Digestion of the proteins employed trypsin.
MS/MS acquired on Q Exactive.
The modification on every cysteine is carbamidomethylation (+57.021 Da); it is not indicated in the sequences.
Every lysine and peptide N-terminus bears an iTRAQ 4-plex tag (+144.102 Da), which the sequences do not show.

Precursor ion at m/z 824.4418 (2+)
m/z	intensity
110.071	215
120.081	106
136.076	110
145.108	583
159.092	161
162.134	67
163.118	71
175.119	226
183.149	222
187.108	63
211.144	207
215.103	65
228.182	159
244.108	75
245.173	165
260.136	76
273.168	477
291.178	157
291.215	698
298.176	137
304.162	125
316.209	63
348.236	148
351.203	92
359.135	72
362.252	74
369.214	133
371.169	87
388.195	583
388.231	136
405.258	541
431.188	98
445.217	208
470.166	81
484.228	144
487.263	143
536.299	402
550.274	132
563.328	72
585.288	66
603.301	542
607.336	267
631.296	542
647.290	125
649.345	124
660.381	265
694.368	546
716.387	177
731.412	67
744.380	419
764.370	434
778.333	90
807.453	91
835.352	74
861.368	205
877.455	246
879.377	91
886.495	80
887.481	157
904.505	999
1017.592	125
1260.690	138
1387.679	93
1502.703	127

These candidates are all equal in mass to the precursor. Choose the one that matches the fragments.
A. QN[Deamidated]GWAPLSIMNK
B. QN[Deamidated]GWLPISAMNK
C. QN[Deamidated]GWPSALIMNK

Answer: B
Matched fragment ions of the b and y series: 9 for A, 14 for B and 9 for C.

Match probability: 99%
Assigned peaks: y1 = 291.215; y2 = 405.258; y3 = 536.299; y4 = 607.336; y5 = 694.368; y6 = 807.453; y7 = 904.505; y8 = 1017.592; y10 = 1260.690; b1 = 273.168; b2 = 388.195; b3 = 445.217; b4 = 631.296; b5 = 744.380; y2-NH3 = 388.231; y7-H2O = 886.495; y7-NH3 = 887.481; b2-NH3 = 371.169; a1 = 245.173; a4 = 603.301; a5 = 716.387; LP-CO internal = 183.149; LP internal = 211.144; GW internal = 244.108; PIS internal = 298.176; N[Deamidated]GW internal = 359.135; PISA internal = 369.214; immonium W = 159.092; tag ion = 145.108